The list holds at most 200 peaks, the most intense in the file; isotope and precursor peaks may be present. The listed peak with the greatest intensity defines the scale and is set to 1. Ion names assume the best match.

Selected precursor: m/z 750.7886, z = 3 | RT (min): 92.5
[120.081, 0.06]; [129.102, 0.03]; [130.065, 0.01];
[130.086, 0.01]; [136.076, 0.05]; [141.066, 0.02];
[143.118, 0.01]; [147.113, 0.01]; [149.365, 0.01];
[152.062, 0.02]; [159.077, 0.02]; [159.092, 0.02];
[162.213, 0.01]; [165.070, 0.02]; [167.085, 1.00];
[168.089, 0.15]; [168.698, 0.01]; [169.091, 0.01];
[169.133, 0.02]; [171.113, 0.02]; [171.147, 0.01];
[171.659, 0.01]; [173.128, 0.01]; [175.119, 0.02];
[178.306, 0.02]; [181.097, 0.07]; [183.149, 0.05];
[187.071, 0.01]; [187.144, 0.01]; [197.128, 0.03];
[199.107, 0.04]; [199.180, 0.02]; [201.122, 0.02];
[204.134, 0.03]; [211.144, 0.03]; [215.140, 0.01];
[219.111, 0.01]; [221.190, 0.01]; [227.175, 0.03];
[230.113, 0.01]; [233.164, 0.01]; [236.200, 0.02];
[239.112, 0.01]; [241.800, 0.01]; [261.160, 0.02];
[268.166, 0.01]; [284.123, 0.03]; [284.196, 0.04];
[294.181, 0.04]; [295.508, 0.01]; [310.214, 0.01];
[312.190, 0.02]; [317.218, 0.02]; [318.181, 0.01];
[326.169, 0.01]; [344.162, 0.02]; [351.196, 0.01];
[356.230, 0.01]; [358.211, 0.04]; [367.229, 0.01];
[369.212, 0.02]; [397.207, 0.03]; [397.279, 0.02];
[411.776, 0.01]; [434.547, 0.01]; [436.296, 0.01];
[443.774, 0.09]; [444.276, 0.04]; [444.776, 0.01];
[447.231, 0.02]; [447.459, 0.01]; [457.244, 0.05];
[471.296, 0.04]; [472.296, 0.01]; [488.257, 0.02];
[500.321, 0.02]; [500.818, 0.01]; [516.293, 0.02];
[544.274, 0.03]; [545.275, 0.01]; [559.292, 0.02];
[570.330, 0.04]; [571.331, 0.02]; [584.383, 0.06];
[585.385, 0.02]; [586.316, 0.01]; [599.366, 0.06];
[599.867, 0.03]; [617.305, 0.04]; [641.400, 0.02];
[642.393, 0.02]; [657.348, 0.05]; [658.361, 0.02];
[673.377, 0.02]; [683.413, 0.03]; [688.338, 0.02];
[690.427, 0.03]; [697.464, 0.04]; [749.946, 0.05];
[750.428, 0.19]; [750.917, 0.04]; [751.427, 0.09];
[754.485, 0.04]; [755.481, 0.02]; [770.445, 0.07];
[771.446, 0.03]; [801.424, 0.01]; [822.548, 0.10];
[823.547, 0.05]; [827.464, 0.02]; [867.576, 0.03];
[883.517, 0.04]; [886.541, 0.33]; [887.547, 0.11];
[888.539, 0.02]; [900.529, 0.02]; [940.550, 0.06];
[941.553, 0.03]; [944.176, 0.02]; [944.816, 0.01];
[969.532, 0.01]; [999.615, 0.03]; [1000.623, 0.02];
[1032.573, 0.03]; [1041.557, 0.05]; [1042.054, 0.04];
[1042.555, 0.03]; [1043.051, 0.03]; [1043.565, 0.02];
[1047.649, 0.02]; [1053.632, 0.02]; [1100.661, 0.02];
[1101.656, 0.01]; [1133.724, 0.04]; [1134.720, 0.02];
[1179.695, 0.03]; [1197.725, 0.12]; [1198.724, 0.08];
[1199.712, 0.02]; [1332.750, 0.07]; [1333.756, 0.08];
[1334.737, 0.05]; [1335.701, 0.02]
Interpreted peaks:
y1 +K: 147.113
y2 +G: 204.134
y3 +L: 317.218
y6 +M[Oxidation]LI: 690.427
y8 +PV: 886.541
y8++: 443.774
y9 +I: 999.615
y9++: 500.321
y10 +T: 1100.661
y11 +P: 1197.725
y11++: 599.366
b2 +AD: 187.071
b3 +P: 284.123
b4 +L: 397.207
b5 +F: 544.274
b7 +LL: 770.445
b8 +I: 883.517
b9 +G: 940.550
b10 +L: 1053.632
y1-H2O: 129.102
y1-NH3: 130.086
y8-CH4SO: 822.548
y8-CH4SO++: 411.776
y11-CH4SO: 1133.724
a2: 159.077
a4: 369.212
internal-GLP: 268.166
internal-LIG: 284.196
internal-LPT-H2O: 294.181
internal-IPV: 310.214
internal-LPT: 312.190
internal-DPL: 326.169
internal-PVM[Oxidation]: 344.162
internal-PLF: 358.211
internal-LLIG: 397.279
internal-IPVM[Oxidation]: 457.244
internal-PLFL: 471.296
internal-PVM[Oxidation]LI: 570.330
internal-PLFLL: 584.383
internal-PVM[Oxidation]LIL: 683.413
internal-PLFLLI: 697.464
immonium F: 120.081
y8++ isotope: 444.276
y8++ 2nd isotope: 444.776
internal-PLFL isotope: 472.296
y9++ isotope: 500.818
b5 isotope: 545.275
internal-PVM[Oxidation]LI isotope: 571.331
internal-PLFLL isotope: 585.385
y11++ isotope: 599.867
b7 isotope: 771.446
y8-CH4SO isotope: 823.547
y8 isotope: 887.547
b9 isotope: 941.553
y9 isotope: 1000.623
y10 isotope: 1101.656
y11-CH4SO isotope: 1134.720
y11 isotope: 1198.724
Interpretation: ADPLFLLIGLPTIPVM[Oxidation]LILGK
Probability: 99%
Lower-ranked matches: none
PTMs: oxidation on M16
Chemical formula: C109H184N22O26S
Theoretical neutral mass: 2249.3473 Da
Precursor error: -1.5 ppm
Cleavages seen: 15 of 20
Neutral mass: 2249.344 Da
Stretches of unproven order: A1-D2, P14-V15, M16-I18

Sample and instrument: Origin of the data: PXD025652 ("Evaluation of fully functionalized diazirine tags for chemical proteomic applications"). This one is from Homo sapiens. enzyme=trypsin. Note that the data were acquired on Orbitrap Fusion Lumos with HCD fragmentation.